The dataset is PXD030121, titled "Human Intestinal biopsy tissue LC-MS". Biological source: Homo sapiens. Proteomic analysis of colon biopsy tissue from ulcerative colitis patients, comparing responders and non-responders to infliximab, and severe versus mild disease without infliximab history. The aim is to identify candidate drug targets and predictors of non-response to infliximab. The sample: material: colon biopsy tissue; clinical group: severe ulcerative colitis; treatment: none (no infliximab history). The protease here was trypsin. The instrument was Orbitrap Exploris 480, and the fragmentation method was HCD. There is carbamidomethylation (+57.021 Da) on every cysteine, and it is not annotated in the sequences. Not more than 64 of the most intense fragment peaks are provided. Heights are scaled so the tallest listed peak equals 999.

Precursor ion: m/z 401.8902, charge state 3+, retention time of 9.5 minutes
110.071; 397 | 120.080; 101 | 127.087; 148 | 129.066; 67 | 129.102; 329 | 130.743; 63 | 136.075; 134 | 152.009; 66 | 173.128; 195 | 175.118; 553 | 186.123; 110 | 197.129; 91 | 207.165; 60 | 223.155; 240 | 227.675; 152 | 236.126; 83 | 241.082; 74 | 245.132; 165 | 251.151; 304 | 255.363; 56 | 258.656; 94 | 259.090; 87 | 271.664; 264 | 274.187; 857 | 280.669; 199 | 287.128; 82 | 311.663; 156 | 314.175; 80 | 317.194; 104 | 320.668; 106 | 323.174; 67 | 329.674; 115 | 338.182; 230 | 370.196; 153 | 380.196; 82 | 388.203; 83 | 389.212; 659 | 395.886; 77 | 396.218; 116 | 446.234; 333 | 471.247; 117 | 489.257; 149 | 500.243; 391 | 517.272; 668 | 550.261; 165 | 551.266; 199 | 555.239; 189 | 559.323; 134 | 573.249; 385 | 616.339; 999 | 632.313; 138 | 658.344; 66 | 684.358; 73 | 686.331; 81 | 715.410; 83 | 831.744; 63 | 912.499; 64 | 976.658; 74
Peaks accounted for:
mz,ion
175.118,y1 +R
559.323,y5
616.339,y6 +G
715.410,y7 +V
251.151,b2 +HL
388.203,b3 +H
489.257,b4 +T
245.132,b4++
323.174,b6++ +VG
370.196,b3-H2O
471.247,b4-H2O
236.126,b4-H2O++
314.175,b6-H2O++
684.358,b7-H2O
223.155,a2
395.886,precursor-H2O+++
396.218,precursor-NH3+++
338.182,HTV internal
110.071,Imm-H
Likeliest peptide: HLHTVGGVVER 0.99
Modifications: none
Chemical formula: C52H86N18O15
Mass error: -2.7 ppm
Bonds covered: 6 of 10
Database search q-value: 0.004
Organism: Homo sapiens
Observed mass: 1202.649 Da